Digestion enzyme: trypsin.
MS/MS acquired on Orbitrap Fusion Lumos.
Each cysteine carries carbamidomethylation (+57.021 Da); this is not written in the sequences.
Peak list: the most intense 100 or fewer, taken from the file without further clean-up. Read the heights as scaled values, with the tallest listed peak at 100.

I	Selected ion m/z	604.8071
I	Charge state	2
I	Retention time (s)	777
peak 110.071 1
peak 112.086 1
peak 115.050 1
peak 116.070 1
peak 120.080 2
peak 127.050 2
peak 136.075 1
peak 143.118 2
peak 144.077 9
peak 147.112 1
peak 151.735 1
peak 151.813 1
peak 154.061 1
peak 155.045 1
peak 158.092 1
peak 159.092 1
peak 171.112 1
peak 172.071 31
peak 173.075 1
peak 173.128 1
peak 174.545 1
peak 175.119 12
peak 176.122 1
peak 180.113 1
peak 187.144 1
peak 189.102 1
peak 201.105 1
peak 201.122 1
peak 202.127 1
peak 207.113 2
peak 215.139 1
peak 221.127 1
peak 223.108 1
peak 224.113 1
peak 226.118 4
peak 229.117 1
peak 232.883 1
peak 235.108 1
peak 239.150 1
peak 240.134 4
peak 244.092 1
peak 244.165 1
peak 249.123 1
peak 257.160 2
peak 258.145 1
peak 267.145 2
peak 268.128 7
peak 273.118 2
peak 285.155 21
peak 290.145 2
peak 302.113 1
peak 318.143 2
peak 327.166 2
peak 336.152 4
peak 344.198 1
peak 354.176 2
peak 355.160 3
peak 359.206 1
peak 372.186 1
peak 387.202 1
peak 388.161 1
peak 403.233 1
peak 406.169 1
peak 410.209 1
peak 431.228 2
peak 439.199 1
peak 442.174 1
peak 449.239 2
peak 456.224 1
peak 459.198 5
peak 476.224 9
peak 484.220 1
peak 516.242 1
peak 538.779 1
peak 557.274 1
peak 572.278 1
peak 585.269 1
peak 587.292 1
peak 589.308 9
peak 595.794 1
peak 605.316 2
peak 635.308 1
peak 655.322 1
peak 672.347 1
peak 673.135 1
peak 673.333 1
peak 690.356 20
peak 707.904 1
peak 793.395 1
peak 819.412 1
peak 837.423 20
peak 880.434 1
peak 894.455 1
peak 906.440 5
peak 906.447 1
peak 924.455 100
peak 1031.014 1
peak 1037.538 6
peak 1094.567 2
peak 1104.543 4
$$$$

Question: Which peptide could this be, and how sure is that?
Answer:
1. NGISFTIWDR (near certain, 99%)

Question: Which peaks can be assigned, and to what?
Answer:
175.119  y1
290.145  y2
476.224  y3
589.308  y4
690.356  y5
837.423  y6
924.455  y7
1037.538  y8
1094.567  y9
172.071  b2
285.155  b3
372.186  b4
158.092  y1-NH3
273.118  y2-NH3
459.198  y3-NH3
572.278  y4-NH3
672.347  y5-H2O
673.333  y5-NH3
819.412  y6-H2O
410.209  y6-H2O^2
906.447  y7-H2O
538.779  y9-H2O^2
154.061  b2-H2O
155.045  b2-NH3
267.145  b3-H2O
268.128  b3-NH3
354.176  b4-H2O
355.160  b4-NH3
144.077  a2
257.160  a3
143.118  int GI-CO
171.112  int GI
173.128  int IS-CO
187.144  int TI-CO
201.122  int IS
207.113  int SF-CO
215.139  int TI
221.127  int FT-CO
235.108  int SF
240.134  int GIS-H2O
249.123  int FT
258.145  int GIS
302.113  int WD
318.143  int SFT-H2O
336.152  int SFT
449.239  int ISFT
516.242  int TIWD
112.086  imm(R-NH3)
120.080  imm(F)
159.092  imm(W)
173.075  b2 13C
176.122  y1 13C
202.127  int IS 13C

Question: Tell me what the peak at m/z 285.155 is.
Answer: Peak at m/z 285.155, assigned b3: the first 3 residues (NGI), charge 1+.

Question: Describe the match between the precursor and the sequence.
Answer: A theoretical m/z of 604.8066 puts the error at +0.9 ppm.

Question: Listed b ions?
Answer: b2, b3 and b4.

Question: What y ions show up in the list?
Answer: y1, y2, y3, y4, y5, y6, y7, y8 and y9.